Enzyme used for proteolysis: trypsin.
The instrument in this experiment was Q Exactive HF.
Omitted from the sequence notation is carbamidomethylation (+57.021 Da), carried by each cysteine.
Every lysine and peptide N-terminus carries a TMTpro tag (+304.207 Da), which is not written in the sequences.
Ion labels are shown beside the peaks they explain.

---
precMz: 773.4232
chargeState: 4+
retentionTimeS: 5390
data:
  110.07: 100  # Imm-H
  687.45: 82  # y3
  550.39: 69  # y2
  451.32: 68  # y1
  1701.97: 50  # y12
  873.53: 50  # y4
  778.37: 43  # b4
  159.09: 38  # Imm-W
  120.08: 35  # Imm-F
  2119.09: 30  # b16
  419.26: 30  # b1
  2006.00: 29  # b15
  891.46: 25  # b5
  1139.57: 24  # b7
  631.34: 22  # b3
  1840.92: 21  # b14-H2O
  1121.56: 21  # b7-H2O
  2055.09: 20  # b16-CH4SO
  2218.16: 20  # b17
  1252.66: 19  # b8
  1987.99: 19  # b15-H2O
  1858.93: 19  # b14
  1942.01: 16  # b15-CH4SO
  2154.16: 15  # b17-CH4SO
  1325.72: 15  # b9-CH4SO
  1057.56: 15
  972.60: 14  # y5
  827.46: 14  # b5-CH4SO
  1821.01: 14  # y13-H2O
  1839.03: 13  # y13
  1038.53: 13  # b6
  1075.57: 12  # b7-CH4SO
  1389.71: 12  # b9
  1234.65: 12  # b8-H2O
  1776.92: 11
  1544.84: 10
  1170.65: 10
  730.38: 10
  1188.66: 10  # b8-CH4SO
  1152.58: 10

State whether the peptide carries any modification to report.
Yes. Modification(s): oxidation on M4.

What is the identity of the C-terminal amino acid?
The residue is lysine (K).

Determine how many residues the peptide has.
21 residues in total.

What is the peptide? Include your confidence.
NPDM(+15.99)LFTIHPVDGTFLVWHVK
Confidence: 0.99

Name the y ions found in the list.
y1, y2, y3, y4, y5, y12 and y13.

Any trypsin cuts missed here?
It has none.